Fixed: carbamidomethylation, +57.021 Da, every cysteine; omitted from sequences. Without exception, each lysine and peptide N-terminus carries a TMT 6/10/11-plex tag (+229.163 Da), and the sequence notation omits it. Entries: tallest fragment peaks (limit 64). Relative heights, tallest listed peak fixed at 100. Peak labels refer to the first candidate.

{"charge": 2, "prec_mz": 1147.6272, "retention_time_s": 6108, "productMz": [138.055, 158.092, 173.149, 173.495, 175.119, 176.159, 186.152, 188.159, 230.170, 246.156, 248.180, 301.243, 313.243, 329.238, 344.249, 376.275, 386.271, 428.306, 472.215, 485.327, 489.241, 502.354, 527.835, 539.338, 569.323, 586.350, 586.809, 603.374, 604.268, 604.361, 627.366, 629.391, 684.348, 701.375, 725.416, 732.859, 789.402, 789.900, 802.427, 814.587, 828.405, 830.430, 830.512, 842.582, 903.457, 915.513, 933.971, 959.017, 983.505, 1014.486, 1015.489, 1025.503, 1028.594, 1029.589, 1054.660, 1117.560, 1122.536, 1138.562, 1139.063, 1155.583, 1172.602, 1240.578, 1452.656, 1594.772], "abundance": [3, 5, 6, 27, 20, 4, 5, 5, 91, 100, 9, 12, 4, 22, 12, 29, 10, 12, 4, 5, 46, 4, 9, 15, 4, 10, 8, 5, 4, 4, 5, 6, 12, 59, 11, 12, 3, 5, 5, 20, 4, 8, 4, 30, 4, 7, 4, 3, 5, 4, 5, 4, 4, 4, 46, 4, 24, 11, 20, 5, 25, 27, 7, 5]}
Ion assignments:
230.170 → whole tag
1054.660 → b_6
842.582 → b_4
376.275 → y_1
1240.578 → y_7
329.238 → b_1
814.587 → a_4
539.338 → y_2
301.243 → a_1
428.306 → b_2
725.416 → y_3
527.835 → b_6++
1452.656 → y_9
485.327 → b_3
983.505 → y_12++
627.366 → internal-GKPD
1015.489 → y_5 isotope
1014.486 → y_5
933.971 → y_11++
Peptide call: VVGKPDPECEWYK [0.99]
Modified residues: only the fixed ones; Molecular formula: C97[13C]12H167N20[15N]3O28S; Precursor mass error: +0.6 ppm; Explained intensity: 40%; Bonds covered: 9 of 12

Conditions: Taxonomy: Sus scrofa domesticus. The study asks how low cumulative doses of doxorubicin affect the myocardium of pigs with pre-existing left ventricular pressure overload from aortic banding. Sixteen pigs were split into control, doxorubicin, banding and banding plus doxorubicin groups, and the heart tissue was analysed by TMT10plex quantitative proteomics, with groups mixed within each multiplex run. Experimental condition: strain: Large White; material: myocardial tissue. Proteins were digested with trypsin. Acquired on Orbitrap Fusion with HCD.